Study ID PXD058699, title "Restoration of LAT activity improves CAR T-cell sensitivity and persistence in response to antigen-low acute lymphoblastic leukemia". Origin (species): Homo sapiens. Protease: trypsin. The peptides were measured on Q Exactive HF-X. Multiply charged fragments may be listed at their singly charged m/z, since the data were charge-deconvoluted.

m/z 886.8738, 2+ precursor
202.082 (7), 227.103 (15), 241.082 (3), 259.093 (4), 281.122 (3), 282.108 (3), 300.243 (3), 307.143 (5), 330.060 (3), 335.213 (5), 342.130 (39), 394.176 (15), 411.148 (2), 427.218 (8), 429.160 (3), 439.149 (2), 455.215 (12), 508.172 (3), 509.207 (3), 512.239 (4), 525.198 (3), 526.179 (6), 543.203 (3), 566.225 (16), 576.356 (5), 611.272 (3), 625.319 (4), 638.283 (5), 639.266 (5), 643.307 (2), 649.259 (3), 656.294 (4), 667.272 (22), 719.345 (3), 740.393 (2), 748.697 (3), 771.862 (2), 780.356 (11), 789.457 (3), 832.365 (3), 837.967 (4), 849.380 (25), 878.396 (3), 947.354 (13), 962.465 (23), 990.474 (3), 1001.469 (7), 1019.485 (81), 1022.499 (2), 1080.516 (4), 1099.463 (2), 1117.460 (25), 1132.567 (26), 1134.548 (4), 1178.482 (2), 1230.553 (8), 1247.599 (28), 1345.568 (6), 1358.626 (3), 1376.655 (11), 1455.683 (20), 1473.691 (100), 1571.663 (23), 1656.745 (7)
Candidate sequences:
  NSPEDLGLS(+79.97)LTGDSC(+57.02)K - 0.99
Molecular formula: C68H114N19O32PS
Theoretical neutral mass: 1771.7336 Da
Mass error: -0.3 ppm
Bond coverage: 11 of 15
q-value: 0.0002
Species: Homo sapiens
Observed mass: 1771.733 Da
Stretches of unproven order: N1-S2, P3-E4, G7-L8, C15-K16
What each peak is:
- 202.082: b2
- 227.103: int PE
- 281.122: b3-H2O
- 282.108: b3-NH3
- 307.143: y2
- 342.130: int PED
- 394.176: y3
- 411.148: b4-NH3
- 429.160: int SPED
- 455.215: int PEDL
- 509.207: y4
- 512.239: int PEDLG
- 525.198: b5-H2O
- 526.179: b5-NH3
- 543.203: b5
- 566.225: y5
- 625.319: int PEDLGL
- 638.283: b6-H2O
- 639.266: b6-NH3
- 649.259: y6-H2O
- 656.294: b6
- 667.272: y6
- 780.356: y7
- 849.380: y8-H3PO4
- 947.354: y8
- 962.465: y9-H3PO4
- 1019.485: y10-H3PO4
- 1117.460: y10
- 1132.567: y11-H3PO4
- 1230.553: y11
- 1247.599: y12-H3PO4
- 1345.568: y12
- 1473.691: y14-H3PO4
- 1571.663: y14